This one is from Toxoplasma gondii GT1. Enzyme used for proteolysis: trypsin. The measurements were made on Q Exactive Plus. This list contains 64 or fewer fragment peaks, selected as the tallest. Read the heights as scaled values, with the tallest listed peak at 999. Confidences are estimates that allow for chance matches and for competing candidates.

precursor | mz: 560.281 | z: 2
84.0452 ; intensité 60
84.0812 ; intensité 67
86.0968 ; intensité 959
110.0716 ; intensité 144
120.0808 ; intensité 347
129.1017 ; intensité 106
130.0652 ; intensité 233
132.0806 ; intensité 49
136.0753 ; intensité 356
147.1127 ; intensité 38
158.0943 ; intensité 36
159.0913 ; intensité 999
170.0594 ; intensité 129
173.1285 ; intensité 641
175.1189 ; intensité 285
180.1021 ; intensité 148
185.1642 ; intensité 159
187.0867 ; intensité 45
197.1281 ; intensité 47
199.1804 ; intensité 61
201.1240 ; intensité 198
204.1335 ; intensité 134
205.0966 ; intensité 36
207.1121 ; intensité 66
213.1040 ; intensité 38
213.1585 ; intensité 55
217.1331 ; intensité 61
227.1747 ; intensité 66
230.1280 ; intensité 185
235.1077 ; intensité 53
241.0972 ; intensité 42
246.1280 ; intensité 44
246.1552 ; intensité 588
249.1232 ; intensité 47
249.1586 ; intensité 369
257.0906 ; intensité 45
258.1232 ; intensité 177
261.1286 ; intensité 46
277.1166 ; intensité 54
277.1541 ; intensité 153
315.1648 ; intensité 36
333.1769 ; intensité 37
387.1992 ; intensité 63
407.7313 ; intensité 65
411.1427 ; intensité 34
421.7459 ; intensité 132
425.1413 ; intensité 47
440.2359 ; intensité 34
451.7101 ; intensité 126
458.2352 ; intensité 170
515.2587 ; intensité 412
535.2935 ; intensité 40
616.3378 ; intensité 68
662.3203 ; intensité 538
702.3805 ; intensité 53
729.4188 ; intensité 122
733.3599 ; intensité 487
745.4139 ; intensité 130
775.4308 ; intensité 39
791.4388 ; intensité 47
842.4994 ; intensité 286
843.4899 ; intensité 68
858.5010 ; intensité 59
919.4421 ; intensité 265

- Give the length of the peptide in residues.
  10 amino acid residues.

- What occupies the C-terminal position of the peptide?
  R = arginine.

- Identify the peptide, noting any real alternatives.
  1. SIWAFGPDAR - 0.99

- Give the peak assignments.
  86.0968: immonium L/I, 120.0808: immonium F, 158.0943: y1-NH3, 159.0913: immonium W, 173.1285: a2, 175.1189: y1, 201.1240: b2, 205.0966: internal FG, 230.1280: internal WA-CO, 246.1552: y2, 249.1232: y5-H2O²⁺, 258.1232: internal WA, 387.1992: b3, 440.2359: b4-H2O, 451.7101: y8-NH3²⁺, 458.2352: b4, 515.2587: y5, 662.3203: b6, 733.3599: y7, 919.4421: y8

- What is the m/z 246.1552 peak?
  m/z 246.1552, ion y2, the last 2 residues (AR), charge 1+.

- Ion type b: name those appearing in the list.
  b2, b3, b4 and b6.

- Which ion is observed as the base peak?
  The ion immonium W accounts for m/z 159.0913: the immonium ion of tryptophan.

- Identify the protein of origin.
  Elongation factor 2 family protein (TGGT1_286080, S7UP08), residues 770 to 779.